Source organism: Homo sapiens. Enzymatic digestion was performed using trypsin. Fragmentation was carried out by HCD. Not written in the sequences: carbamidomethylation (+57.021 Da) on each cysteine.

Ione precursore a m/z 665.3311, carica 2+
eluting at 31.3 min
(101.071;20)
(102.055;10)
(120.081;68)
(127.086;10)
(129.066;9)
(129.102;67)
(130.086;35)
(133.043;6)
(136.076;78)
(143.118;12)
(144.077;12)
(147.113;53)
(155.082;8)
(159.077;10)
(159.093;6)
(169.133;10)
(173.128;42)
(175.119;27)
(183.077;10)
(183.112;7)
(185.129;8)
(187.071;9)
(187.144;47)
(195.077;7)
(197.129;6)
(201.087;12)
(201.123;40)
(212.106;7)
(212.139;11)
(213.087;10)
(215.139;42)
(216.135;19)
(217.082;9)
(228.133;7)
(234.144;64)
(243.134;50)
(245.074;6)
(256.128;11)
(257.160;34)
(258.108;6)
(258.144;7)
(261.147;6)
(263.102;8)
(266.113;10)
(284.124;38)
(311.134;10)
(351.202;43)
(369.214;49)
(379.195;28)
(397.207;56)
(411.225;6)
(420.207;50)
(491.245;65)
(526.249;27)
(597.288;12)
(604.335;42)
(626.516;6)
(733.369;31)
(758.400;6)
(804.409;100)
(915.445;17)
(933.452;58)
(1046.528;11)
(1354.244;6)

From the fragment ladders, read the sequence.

Precursor (2+) at m/z 665.3311: neutral mass 1328.648 Da.

y series (read from the C-terminus; start 19.018, water plus a proton):
y1 147.113: +128.095 = K
y2 234.144: +87.031 = S
y 420.207: +186.063 = perhaps W, or A + D, or E + G (order unknown)
y 491.245: +71.038 = A
y 604.335: +113.090 = L/I
y 733.369: +129.034 = E
y 804.409: +71.040 = A
y 933.452: +129.043 = E
y 1046.528: +113.076 = L/I
MH+ exceeds the last y ion by 283.13, corresponding to perhaps P + W (order unknown)

We read the b series from the N-terminus, starting from a proton (1.007):
b 183.077: +182.070 = an open gap
b 284.124: +101.047 = T
b 397.207: +113.083 = L/I
b 526.249: +129.042 = E
b 597.288: +71.039 = A

That gives [182.070]TLEAELA[186.063]SK; these steps do not settle the rest. I and L are not distinguished.

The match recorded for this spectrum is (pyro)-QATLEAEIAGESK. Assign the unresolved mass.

- (pyro)-QA: calculated 182.069, observed 182.070
- GE: calculated 186.064, observed 186.063
Whole peptide: calculated 1328.646 Da, measured 1328.648.

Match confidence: 99%
Peaks accounted for: 147.113 y1; 234.144 y2; 420.207 y4; 491.245 y5; 604.335 y6; 733.369 y7; 804.409 y8; 933.452 y9; 1046.528 y10; 183.077 b2; 284.124 b3; 397.207 b4; 526.249 b5; 597.288 b6; 129.102 y1-H2O; 130.086 y1-NH3; 216.135 y2-H2O; 915.445 y9-H2O; 266.113 b3-H2O; 379.195 b4-H2O; 155.082 a2; 256.128 a3; 369.214 a4; 129.066 AG internal; 159.077 GE-CO internal; 185.129 IA internal; 187.071 GE internal; 187.144 TL-CO internal; 197.129 TL-H2O internal; 201.087 EA internal; 215.139 TL internal; 217.082 ES internal; 243.134 LE internal; 258.108 AGE internal; 101.071 imm Q; 102.055 imm E